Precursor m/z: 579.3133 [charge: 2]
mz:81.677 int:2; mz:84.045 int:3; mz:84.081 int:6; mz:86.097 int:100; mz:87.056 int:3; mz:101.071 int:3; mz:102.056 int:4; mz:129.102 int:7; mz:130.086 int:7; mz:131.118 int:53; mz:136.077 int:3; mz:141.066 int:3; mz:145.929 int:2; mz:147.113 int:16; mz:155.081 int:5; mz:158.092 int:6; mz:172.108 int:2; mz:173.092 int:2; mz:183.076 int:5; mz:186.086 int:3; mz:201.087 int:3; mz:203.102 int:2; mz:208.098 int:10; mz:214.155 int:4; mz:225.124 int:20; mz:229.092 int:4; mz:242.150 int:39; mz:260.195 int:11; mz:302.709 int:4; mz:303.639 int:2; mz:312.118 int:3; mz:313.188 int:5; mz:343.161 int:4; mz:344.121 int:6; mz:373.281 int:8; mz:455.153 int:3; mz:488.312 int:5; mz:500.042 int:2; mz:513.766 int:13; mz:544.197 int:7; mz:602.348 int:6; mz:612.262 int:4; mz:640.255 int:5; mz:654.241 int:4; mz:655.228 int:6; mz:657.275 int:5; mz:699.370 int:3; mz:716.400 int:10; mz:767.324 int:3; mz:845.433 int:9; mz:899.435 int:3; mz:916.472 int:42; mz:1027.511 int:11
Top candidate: LQAENNDLLK, 99%
Molecular formula: C49H84N14O18; Calculated monoisotopic mass: 1156.6088 Da; Precursor error: +2.8 ppm; Intensity explained: 73%; Bond coverage: 8 of 9; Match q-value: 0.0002; Protein's organism: Caenorhabditis elegans; Order not fixed by the main ion series: L1-Q2
Fragment ions:
147.11 → y1
260.20 → y2
373.28 → y3
488.31 → y4
602.35 → y5
716.40 → y6
845.43 → y7
916.47 → y8
242.15 → b2
313.19 → b3
129.10 → y1-H2O
130.09 → y1-NH3
699.37 → y6-NH3
899.44 → y8-NH3
1027.51 → y9-NH3
513.77 → y9-H2O++
225.12 → b2-NH3
767.32 → b7-H2O
214.16 → a2
173.09 → int(AE-CO)
183.08 → int(AE-H2O)
201.09 → int(AE)
229.09 → int(NN)
343.16 → int(NDL)
344.12 → int(NND)
84.05 → imm(E-H2O)
84.08 → imm(K-NH3)
86.10 → imm(L/I)
87.06 → imm(N)
101.07 → imm(Q)
102.06 → imm(E)

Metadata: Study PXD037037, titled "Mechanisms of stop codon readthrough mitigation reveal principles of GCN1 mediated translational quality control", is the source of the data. The study covers Caenorhabditis elegans and Homo sapiens. Digested with trypsin. Instrument: Q Exactive HF (fragmentation by HCD).